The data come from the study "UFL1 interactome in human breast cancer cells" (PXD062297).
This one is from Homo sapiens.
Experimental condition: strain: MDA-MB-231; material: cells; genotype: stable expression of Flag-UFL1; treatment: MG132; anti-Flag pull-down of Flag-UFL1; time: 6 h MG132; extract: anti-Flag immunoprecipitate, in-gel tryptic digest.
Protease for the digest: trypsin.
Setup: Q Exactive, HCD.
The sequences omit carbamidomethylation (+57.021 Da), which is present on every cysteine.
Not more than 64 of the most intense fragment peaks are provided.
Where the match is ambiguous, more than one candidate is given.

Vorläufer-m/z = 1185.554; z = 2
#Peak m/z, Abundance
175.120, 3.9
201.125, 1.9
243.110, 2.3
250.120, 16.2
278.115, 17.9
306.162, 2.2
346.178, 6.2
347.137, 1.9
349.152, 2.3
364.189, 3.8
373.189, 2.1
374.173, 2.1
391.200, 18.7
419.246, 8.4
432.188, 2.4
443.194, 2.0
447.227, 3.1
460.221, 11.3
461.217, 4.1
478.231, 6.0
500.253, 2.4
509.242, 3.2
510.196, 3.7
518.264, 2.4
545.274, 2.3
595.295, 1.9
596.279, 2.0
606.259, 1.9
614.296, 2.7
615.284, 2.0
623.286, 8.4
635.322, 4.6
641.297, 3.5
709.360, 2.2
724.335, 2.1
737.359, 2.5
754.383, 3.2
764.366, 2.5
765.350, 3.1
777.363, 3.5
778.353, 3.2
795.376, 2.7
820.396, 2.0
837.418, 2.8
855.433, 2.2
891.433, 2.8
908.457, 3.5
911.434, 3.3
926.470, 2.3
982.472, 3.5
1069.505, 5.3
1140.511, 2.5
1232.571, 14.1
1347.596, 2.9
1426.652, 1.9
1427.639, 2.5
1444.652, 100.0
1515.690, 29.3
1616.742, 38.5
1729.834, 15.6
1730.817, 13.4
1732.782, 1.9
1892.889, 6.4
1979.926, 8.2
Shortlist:
- NYLSYLTAPDYSAFETDIMR | 0.99
Modified residues: none
Elemental formula: C107H156N24O35S
Share of listed intensity explained: 81%
Bond coverage: 17 of 19
Source protein: Pre-mRNA-splicing factor SPF27 (BCAS2, O75934)
Location: 48-67
Organism: Homo sapiens
Neutral mass: 2369.093 Da
Peak assignments: y1 (175.120); y2 (306.162); y3 (419.246); y5 (635.322); y6 (764.366); y7 (911.434); y8 (982.472); y9 (1069.505); y10 (1232.571); y11 (1347.596); y12 (1444.652); y13 (1515.690); y14 (1616.742); y15 (1729.834); y16 (1892.889); y17 (1979.926); b2 (278.115); b3 (391.200); b4 (478.231); b5 (641.297); b6 (754.383); b7 (855.433); b8 (926.470); y12-H2O (1426.652); b3-H2O (373.189); b3-NH3 (374.173); b4-H2O (460.221); b5-H2O (623.286); b6-NH3 (737.359); b7-H2O (837.418); b8-H2O (908.457); a2 (250.120); internal LS (201.125); internal YLS-H2O (346.178); internal YLS (364.189)